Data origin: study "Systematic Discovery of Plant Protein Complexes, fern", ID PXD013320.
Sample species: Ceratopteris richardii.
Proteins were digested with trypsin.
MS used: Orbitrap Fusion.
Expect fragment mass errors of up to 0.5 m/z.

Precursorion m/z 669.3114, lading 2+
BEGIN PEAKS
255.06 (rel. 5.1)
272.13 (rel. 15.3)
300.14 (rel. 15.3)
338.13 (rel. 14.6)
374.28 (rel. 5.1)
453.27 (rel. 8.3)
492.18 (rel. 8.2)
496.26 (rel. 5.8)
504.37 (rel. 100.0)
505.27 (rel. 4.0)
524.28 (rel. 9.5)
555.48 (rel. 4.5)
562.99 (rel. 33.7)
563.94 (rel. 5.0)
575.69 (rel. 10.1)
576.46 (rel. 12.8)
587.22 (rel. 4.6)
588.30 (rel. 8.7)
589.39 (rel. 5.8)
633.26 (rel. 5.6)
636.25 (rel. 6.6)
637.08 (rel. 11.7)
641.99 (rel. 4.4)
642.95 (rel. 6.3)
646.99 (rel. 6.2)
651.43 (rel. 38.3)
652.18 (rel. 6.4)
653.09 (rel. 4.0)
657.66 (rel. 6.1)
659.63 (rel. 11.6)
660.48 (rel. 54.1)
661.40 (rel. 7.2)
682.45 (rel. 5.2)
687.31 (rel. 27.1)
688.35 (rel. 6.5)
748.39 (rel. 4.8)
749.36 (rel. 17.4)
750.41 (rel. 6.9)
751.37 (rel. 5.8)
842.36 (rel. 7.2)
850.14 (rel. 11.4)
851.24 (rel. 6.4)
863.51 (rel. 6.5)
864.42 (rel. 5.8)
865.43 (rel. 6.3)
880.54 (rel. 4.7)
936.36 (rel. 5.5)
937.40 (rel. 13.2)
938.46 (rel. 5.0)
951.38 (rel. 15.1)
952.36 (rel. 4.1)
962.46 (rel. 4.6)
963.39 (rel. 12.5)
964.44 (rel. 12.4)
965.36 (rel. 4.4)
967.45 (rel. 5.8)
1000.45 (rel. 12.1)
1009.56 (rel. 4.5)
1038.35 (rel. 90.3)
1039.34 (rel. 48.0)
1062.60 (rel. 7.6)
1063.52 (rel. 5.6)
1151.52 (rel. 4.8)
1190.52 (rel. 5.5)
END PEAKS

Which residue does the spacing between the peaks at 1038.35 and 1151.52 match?
Taking the difference yields 113.17, in agreement with leucine or isoleucine (L/I), residue mass 113.08.

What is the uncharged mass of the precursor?
The m/z less the proton mass (1.00728), all multiplied by 2, is 1336.608 Da.

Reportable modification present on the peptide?
Nope.

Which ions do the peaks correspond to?
272.13 [a2+], 300.14 [b2+], 338.13 [y2+], 453.27 [y3+], 524.28 [y4+], 576.46 [y9++], 633.26 [b5-H2O+], 651.43 [b5+], 660.48 [precursor-H2O++], 687.31 [y5+], 688.35 [y5+ M+1], 951.38 [y7+], 952.36 [y7+ M+1], 1000.45 [b8+], 1038.35 [y8+], 1039.34 [y8+ M+1], 1151.52 [y9+]

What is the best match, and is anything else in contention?
WLSTYYADYR [very strong, 99%]

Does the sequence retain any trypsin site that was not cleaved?
Zero.

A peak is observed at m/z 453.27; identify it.
Ion: y3+. m/z: 453.27. Corresponds to the last 3 residues (DYR), charge 1+.